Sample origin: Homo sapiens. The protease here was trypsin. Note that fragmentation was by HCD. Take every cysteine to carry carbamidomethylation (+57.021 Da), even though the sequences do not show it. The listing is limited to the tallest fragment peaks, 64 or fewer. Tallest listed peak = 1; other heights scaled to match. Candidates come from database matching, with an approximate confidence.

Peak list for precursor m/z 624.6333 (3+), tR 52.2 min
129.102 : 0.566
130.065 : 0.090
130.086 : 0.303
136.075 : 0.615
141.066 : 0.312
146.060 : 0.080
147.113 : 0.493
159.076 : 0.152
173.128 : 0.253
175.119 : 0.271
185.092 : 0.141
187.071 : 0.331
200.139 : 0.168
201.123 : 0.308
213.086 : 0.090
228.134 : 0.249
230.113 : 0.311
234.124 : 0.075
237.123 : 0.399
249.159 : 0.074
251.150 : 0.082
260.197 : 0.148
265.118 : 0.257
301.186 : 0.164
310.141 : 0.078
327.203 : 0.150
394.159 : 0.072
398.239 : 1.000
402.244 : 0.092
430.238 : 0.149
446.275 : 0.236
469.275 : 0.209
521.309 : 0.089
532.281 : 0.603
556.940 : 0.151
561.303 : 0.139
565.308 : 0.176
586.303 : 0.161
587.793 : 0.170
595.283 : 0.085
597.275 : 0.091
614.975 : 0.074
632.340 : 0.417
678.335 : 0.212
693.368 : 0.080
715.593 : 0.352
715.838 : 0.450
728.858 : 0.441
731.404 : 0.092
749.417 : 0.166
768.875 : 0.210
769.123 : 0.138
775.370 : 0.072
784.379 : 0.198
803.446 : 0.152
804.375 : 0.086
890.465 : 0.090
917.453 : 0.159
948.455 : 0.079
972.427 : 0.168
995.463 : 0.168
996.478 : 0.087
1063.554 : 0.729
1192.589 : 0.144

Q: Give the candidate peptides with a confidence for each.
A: ADTQTYQ(+0.98)PYNKDWIK
Probability correct: 99%

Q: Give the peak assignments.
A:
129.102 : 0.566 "y1-H2O"
130.065 : 0.090 "none"
130.086 : 0.303 "y1-NH3"
136.075 : 0.615 "Imm-Y"
141.066 : 0.312 "none"
146.060 : 0.080 "none"
147.113 : 0.493 "y1"
159.076 : 0.152 "a2"
173.128 : 0.253 "none"
175.119 : 0.271 "none"
185.092 : 0.141 "none"
187.071 : 0.331 "b2"
200.139 : 0.168 "none"
201.123 : 0.308 "none"
213.086 : 0.090 "none"
228.134 : 0.249 "none"
230.113 : 0.311 "none"
234.124 : 0.075 "none"
237.123 : 0.399 "none"
249.159 : 0.074 "none"
251.150 : 0.082 "none"
260.197 : 0.148 "y2"
265.118 : 0.257 "none"
301.186 : 0.164 "none"
310.141 : 0.078 "none"
327.203 : 0.150 "none"
394.159 : 0.072 "int. TYQ(+0.98)"
398.239 : 1.000 "none"
402.244 : 0.092 "none"
430.238 : 0.149 "none"
446.275 : 0.236 "y3"
469.275 : 0.209 "none"
521.309 : 0.089 "none"
532.281 : 0.603 "y8²⁺"
556.940 : 0.151 "none"
561.303 : 0.139 "y4"
565.308 : 0.176 "none"
586.303 : 0.161 "none"
587.793 : 0.170 "y9-H2O²⁺"
595.283 : 0.085 "none"
597.275 : 0.091 "none"
614.975 : 0.074 "none"
632.340 : 0.417 "none"
678.335 : 0.212 "y10²⁺"
693.368 : 0.080 "none"
715.593 : 0.352 "none"
715.838 : 0.450 "none"
728.858 : 0.441 "y11²⁺"
731.404 : 0.092 "none"
749.417 : 0.166 "none"
768.875 : 0.210 "none"
769.123 : 0.138 "none"
775.370 : 0.072 "none"
784.379 : 0.198 "y12-NH3²⁺"
803.446 : 0.152 "y6"
804.375 : 0.086 "none"
890.465 : 0.090 "none"
917.453 : 0.159 "none"
948.455 : 0.079 "none"
972.427 : 0.168 "none"
995.463 : 0.168 "none"
996.478 : 0.087 "none"
1063.554 : 0.729 "y8"
1192.589 : 0.144 "y9"

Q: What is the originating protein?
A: Enhancer of rudimentary homolog (ERH, P84090), residues 74 to 88.

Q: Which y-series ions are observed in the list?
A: y1, y2, y3, y4, y6, y8, y9, y10 and y11.

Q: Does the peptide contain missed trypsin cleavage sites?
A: The sequence shows 1: after K11.

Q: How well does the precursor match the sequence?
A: Against the calculated m/z of 624.6319, the error is +2.3 ppm.